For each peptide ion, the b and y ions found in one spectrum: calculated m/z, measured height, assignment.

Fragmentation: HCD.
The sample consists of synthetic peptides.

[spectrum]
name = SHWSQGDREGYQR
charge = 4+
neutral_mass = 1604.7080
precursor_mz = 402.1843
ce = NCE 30
m/z        rel. int.  Annotation
175.119    0.153      y1
225.098    0.586      b2
303.178    0.171      y2
404.707    0.185      y6^2
411.178    0.180      b3
462.220    0.089      y7^2
466.241    0.041      y3
490.731    1.000      y8^2
498.210    0.100      b4
523.262    0.124      y4
554.760    0.075      y9^2
626.268    0.051      b5
652.305    0.083      y5

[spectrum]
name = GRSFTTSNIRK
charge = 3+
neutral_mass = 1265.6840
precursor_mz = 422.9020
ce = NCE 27
m/z        rel. int.  Annotation
147.113    0.055      y1
208.653    0.019      y3^2
214.130    0.028      b2
265.674    0.069      y4^2
275.143    0.115      b5^2
301.162    0.051      b3
303.214    0.125      y2
309.190    0.330      y5^2
325.666    0.029      b6^2
359.714    0.198      y6^2
369.182    0.008      b7^2
410.238    0.040      y7^2
416.298    0.256      y3
448.230    0.479      b4
483.772    0.018      y8^2
527.288    0.031      y9^2
530.341    0.660      y4
549.278    0.585      b5
560.797    0.142      b10^2
617.373    1.000      y5
650.326    0.272      b6
718.421    0.390      y6
737.358    0.080      b7
819.468    0.030      y7
851.401    0.058      b8

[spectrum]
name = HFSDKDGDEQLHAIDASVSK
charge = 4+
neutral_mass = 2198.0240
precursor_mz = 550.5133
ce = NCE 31
m/z        rel. int.  Annotation
147.113    0.683      y1
234.145    0.656      y2
285.135    0.606      b2
365.661    0.613      b6^2
420.245    0.098      y4
433.230    0.203      y12^3
451.686    0.240      b8^2
464.248    0.321      y9^2
470.541    1.000      b12^3
487.194    0.463      b4
491.282    0.284      y5
494.220    0.441      b13^3
531.915    0.169      b14^3
570.257    0.536      b15^3
571.620    0.292      y16^3
580.236    0.312      b10^2
593.936    0.125      b16^3
606.309    0.710      y6
615.289    0.149      b5
622.947    0.148      b17^3
636.778    0.451      b11^2
638.973    0.366      y18^3
649.341    0.391      y12^2
687.996    0.655      y19^3
705.308    0.327      b12^2
706.854    0.214      y13^2
719.393    0.661      y7
735.365    0.622      y14^2
740.826    0.357      b13^2
790.430    0.595      y8
792.879    0.454      y15^2
927.489    0.284      y9
933.916    0.265      b17^2

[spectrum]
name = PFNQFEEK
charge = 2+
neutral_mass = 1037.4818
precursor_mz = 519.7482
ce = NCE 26
m/z        rel. int.  Annotation
147.113    0.158      y1
245.128    0.326      b2
276.155    0.191      y2
359.171    0.102      b3
405.198    0.063      y3
471.222    0.038      y7^2
487.230    0.097      b4
552.266    0.135      y4
634.298    0.058      b5
680.325    0.108      y5
763.341    0.116      b6
794.368    1.000      y6
892.384    0.073      b7
941.436    0.755      y7

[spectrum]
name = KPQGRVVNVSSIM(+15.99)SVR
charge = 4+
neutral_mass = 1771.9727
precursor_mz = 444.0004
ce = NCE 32
m/z        rel. int.  Annotation
175.119    0.433      y1
181.113    0.010      y3^2
226.155    0.059      b2
254.631    0.058      y4^2
274.187    0.102      y2
284.172    0.016      b5^2
311.173    0.082      y5^2
333.706    0.018      b6^2
354.214    0.013      b3
361.219    0.796      y3
440.262    0.915      b8^2
489.796    0.445      b9^2
508.255    1.000      y4
533.312    0.373      b10^2
567.336    0.066      b5
576.828    0.813      b11^2
621.339    0.083      y5
633.370    0.106      b12^2
708.371    0.095      y6
765.473    0.019      b7
795.403    0.014      y7
879.516    0.042      b8
1152.648   0.013      b11

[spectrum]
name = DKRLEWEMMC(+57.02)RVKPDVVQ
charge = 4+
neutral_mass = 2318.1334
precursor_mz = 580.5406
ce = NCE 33
m/z        rel. int.  Annotation
147.076    1.000      y1
244.129    0.098      b2
246.145    0.103      y2
321.682    0.035      b5^2
400.230    0.013      b3
414.722    0.088      b6^2
479.243    0.154      b7^2
544.763    0.163      b8^2
545.591    0.026      b12^3
557.293    0.028      y5
588.290    0.042      b13^3
610.284    0.036      b9^2
620.641    0.070      b14^3
642.357    0.095      b5
658.983    0.300      b15^3
692.006    0.292      b16^3
692.678    0.244      y16^3
725.029    0.084      b17^3
746.359    0.043      y12^2
768.349    0.040      b11^2
817.884    0.060      b12^2
828.436    0.055      b6
881.931    0.111      b13^2
930.458    0.027      b14^2
957.479    0.052      b7
987.971    0.085      b15^2
1037.505   0.022      b16^2
1038.513   0.040      y16^2

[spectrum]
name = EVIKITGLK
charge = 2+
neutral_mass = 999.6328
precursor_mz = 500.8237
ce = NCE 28
m/z        rel. int.  Annotation
147.113    0.521      y1
229.118    0.586      b2
260.197    0.069      y2
317.218    0.143      y3
330.226    0.134      y6^2
342.202    0.077      b3
371.229    0.012      b7^2
386.768    0.579      y7^2
418.266    0.370      y4
436.302    0.290      y8^2
470.297    0.040      b4
531.350    0.646      y5
583.381    0.065      b5
659.445    0.816      y6
684.429    0.023      b6
741.451    0.078      b7
772.529    1.000      y7
854.535    0.095      b8
871.598    0.024      y8

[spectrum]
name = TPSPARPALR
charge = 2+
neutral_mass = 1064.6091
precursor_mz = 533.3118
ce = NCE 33
m/z        rel. int.  Annotation
175.119    1.000      y1
199.108    0.295      b2
286.140    0.113      b3
288.203    0.038      y2
390.746    0.294      y7^2
434.262    0.222      y8^2
446.256    0.045      b9^2
456.293    0.309      y4
482.788    0.504      y9^2
610.331    0.103      b6
778.421    0.064      b8
780.484    0.084      y7
867.516    0.051      y8
891.505    0.402      b9